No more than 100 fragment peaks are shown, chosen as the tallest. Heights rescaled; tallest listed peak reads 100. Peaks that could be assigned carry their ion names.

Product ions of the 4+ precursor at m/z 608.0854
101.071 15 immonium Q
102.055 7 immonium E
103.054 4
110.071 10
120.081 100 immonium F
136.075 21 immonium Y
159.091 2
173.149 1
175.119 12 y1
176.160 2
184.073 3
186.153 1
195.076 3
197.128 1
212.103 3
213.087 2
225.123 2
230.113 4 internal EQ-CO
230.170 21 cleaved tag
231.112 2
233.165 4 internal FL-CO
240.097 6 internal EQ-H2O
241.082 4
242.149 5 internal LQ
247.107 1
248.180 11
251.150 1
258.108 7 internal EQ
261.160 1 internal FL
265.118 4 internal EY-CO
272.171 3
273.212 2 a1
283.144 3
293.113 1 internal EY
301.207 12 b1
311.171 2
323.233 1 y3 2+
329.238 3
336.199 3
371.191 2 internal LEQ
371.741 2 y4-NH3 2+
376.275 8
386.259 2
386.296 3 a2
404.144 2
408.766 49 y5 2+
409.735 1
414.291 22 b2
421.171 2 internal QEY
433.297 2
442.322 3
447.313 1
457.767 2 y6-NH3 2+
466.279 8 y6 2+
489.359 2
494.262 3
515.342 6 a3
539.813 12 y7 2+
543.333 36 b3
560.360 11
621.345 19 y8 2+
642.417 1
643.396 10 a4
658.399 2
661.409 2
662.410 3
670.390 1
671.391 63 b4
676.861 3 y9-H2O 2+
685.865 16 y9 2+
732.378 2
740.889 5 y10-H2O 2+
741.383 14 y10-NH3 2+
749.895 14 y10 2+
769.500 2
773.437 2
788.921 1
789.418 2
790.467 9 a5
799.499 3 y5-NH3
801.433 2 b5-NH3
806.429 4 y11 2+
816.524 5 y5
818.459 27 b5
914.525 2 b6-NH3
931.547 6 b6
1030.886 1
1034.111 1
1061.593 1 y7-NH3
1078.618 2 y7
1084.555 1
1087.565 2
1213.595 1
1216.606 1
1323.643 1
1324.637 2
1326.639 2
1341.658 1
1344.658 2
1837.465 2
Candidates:
1. [TMT6plex]-ALEQFLQEYFDGNLK[TMT6plex]R, 0.99
Formula: C106[13C]8H175N25[15N]2O31 | Matched intensity: 80% | Bonds covered: 13 of 15 | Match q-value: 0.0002 | Protein's organism: Mus musculus

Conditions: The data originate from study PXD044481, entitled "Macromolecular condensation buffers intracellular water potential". Sample species: Mus musculus. Recorded for this sample: material: primary lung fibroblasts; tmt channels: control, hypoosmotic, hyperosmotic, low temperature, high temperature (duplicates) mixed in one run. Proteins were cut into peptides with trypsin. The instrument was Q Exactive, and the fragmentation method was HCD.